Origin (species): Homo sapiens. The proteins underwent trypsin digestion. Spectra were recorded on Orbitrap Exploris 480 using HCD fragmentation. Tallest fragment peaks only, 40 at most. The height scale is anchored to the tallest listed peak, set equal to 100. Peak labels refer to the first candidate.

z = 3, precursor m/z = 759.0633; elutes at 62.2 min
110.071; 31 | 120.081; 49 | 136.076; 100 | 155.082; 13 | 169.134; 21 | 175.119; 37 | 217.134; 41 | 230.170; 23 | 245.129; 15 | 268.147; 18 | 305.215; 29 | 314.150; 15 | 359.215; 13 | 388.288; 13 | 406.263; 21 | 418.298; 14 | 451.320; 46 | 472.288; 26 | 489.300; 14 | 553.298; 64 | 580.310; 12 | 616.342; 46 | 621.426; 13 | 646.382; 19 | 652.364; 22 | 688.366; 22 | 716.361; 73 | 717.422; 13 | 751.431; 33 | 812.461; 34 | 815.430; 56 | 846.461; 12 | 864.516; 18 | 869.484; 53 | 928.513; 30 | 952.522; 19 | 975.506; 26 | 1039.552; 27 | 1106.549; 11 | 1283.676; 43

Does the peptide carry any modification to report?
Yes, this peptide has a TMTpro tag on the N-terminus, oxidation on M2 and oxidation on M9.

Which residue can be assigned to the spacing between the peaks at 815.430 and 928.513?
The peaks are 113.083 apart, matching leucine or isoleucine (L/I) with residue mass 113.084.

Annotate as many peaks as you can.
136.076  imm Y
716.361  b3
553.298  b2
815.430  b4
869.484  y9
120.081  imm F
616.342  y6
1283.676  y13-CH4SO
217.134  PF-CO internal
175.119  y1
812.461  y8
751.431  b4-CH4SO
928.513  b5
305.215  intact tag
1039.552  y11-CH4SO
472.288  y4
652.364  b3-CH4SO
688.366  a3
406.263  b1
952.522  y10-CH4SO
864.516  b5-CH4SO
245.129  PF internal
489.300  b2-CH4SO
155.082  GP internal

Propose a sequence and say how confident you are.
[TMTpro]-TM[Oxidation]YVLPFSM[Oxidation]GPVGSPLSR - 0.99

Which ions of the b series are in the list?
b1, b2, b3, b4 and b5.

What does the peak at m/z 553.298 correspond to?
Peak at m/z 553.298, assigned b2: the first 2 residues (TM), charge 1+.